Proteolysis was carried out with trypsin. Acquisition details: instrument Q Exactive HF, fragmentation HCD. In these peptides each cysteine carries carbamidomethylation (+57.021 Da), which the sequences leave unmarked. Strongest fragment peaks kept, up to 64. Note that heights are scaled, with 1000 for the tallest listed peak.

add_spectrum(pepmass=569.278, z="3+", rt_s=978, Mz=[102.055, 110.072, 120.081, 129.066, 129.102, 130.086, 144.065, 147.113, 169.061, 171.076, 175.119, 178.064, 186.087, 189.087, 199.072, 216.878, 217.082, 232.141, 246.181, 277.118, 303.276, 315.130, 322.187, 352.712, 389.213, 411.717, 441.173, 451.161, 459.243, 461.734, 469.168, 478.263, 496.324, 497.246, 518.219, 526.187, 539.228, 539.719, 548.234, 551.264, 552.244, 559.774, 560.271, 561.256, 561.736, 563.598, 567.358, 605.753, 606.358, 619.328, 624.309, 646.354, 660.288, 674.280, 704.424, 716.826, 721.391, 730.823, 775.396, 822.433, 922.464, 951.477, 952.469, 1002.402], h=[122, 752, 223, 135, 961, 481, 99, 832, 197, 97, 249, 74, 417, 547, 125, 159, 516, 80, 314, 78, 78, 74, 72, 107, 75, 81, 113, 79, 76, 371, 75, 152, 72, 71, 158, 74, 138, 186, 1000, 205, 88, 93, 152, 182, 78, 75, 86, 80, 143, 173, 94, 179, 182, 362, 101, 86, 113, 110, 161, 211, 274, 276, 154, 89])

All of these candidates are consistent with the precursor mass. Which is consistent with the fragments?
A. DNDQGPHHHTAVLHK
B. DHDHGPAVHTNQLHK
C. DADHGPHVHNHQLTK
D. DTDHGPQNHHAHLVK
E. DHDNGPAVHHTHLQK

It's D: DTDHGPQNHHAHLVK. The b and y ions that match come to 4 for A, 1 for B, 1 for C, 15 for D and 1 for E.

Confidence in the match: 99%
Annotation: 110.072 (immonium H), 129.102 (y1-H2O), 130.086 (y1-NH3), 147.113 (y1), 189.087 (a2), 199.072 (b2-H2O), 217.082 (b2), 246.181 (y2), 322.187 (int. AHL), 352.712 (y6 2+), 441.173 (a4), 451.161 (b4-H2O), 459.243 (int. HAHL), 469.168 (b4), 478.263 (y8 2+), 496.324 (y4), 526.187 (b5), 563.598 (precursor-NH3 3+), 567.358 (y5), 605.753 (b11 2+), 619.328 (y11 2+), 674.280 (b12 2+), 704.424 (y6), 730.823 (b13 2+), 1002.402 (b9)
Likely interfering peptide: SEFEKENQK [z=2] - 389.213 (y3), 646.354 (y5), 775.396 (y6), 922.464 (y7)